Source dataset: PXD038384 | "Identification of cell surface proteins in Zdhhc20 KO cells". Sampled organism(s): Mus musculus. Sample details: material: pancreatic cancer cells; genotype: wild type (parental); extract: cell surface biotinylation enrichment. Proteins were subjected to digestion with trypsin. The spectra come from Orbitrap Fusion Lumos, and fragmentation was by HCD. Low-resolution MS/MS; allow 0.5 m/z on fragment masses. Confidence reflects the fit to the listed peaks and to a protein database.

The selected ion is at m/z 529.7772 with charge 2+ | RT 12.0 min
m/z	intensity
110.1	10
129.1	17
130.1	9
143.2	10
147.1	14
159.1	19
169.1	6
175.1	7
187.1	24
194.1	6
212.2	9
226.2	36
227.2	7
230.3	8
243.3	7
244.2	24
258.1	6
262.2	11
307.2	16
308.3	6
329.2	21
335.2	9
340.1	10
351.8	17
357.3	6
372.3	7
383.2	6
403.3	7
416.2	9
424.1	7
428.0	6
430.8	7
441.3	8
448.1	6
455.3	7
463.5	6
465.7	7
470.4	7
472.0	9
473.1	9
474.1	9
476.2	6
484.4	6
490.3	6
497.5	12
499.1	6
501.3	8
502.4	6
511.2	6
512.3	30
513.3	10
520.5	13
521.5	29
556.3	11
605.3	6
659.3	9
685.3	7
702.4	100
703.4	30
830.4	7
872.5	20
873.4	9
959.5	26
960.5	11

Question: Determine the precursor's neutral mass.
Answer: The expression (m/z − 1.00728) × 2 evaluates to 1057.540 Da.

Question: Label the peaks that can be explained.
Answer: 129.1 [y1-H2O] | 147.1 [y1] | 159.1 [a2] | 169.1 [b2-H2O] | 187.1 [b2] | 226.2 [b3-H2O] | 244.2 [b3] | 262.2 [y2] | 329.2 [a4] | 351.8 [y6++] | 357.3 [b4] | 605.3 [y5] | 685.3 [y6-NH3] | 702.4 [y6] | 703.4 [y6 isotope] | 872.5 [y8] | 873.4 [y8 isotope] | 959.5 [y9] | 960.5 [y9 isotope]

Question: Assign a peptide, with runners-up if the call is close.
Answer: VSGLPNQTDK
Estimated confidence: very high

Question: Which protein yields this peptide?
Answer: Protein dispatched homolog 1 (Disp1, Q3TDN0), residues 1422 to 1431.

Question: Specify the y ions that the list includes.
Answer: y1, y2, y5, y6, y8 and y9.